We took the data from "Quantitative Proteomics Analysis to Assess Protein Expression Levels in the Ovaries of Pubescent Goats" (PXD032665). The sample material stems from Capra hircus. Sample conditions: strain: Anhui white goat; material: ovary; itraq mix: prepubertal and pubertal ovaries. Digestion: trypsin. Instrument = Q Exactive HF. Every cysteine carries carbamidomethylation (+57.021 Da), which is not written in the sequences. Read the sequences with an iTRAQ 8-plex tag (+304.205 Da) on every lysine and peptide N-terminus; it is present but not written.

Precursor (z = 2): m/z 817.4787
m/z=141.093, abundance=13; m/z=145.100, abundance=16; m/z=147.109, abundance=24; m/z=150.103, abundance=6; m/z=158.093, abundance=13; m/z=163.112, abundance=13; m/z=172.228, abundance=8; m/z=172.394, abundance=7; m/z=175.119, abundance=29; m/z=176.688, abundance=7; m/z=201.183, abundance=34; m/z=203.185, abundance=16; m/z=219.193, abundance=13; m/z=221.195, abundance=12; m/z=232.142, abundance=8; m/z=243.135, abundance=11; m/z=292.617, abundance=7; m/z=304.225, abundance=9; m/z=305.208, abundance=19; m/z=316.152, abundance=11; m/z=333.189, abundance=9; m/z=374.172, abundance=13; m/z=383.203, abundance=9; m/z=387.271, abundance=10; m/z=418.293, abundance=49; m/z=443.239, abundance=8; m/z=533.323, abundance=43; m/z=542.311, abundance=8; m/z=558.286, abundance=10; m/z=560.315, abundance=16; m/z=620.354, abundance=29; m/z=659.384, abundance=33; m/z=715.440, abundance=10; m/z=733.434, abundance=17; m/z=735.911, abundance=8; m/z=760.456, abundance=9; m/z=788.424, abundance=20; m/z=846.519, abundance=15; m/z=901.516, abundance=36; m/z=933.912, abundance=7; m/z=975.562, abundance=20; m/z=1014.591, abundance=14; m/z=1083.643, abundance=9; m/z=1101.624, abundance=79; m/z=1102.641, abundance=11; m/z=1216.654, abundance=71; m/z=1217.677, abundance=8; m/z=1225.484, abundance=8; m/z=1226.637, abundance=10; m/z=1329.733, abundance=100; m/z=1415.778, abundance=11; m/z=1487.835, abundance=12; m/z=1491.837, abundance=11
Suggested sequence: IDSILEVVQTGR
Confidence: good
Chemical formula: C64[13C]7H124N19[15N]O23; Theoretical neutral mass: 1632.9353 Da; Error: +4.6 ppm; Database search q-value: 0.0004; Precursor neutral mass: 1632.943 Da
Fragment annotation:
- 175.119: y1
- 232.142: y2
- 333.189: y3
- 560.315: y5
- 659.384: y6
- 788.424: y7
- 901.516: y8
- 1014.591: y9
- 1101.624: y10
- 1216.654: y11
- 418.293: b1
- 533.323: b2
- 620.354: b3
- 733.434: b4
- 846.519: b5
- 975.562: b6
- 158.093: y1-17
- 443.239: y4-18
- 542.311: y5-18
- 715.440: b4-18
- 243.135: int LE
- 316.152: int DSI